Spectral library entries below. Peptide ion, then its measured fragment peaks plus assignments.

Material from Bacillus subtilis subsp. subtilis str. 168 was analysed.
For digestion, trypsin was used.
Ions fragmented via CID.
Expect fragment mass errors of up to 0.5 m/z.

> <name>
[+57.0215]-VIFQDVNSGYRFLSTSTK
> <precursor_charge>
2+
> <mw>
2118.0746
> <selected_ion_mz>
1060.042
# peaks
391.12: 12
417.24: 9 (b3)
523.35: 21 (y5)
660.49: 23 (b5)
730.79: 31 (y13^2+)
731.50: 11 (a6)
783.65: 10 (y7)
842.79: 9
843.82: 11
852.39: 11 (y15^2+)
908.09: 11
917.68: 9
925.85: 100 (y16^2+)
926.65: 19
938.23: 10
939.68: 15 (y8)
982.40: 22 (y17^2+)
983.23: 13
1007.81: 33
1025.59: 13
1029.03: 9
1029.69: 13
1033.75: 13
1036.20: 14
1037.47: 9
1038.19: 27
1039.26: 13
1042.02: 22
1042.87: 57
1043.85: 14
1045.29: 11
1159.79: 26 (y10)
1160.77: 11 (y10 13C)
1246.82: 20 (y11)
1247.82: 20 (y11 13C)
1336.83: 14 (b11)
1337.84: 12 (b11 13C)
1343.93: 10
1360.91: 37 (y12)
1361.93: 24 (y12 13C)
1459.97: 48 (y13)
1460.93: 39 (y13 13C)
1461.93: 13
1557.95: 9 (y14-17)
1574.87: 24 (y14)
1575.93: 26 (y14 13C)
1577.02: 9
1596.92: 38 (b13)
1597.98: 33 (b13 13C)
1599.01: 11
1615.09: 10
1683.99: 15 (b14)
1684.94: 16 (b14 13C)
1686.02: 11
1686.99: 15
1703.03: 10 (y15)
1703.93: 20
1784.96: 9 (b15)
1833.04: 10 (y16-17)
1834.14: 11 (y16-17 13C)
1850.14: 43 (y16)
1851.11: 31 (y16 13C)
1852.13: 17
1873.30: 9
Certainty: probable, 85%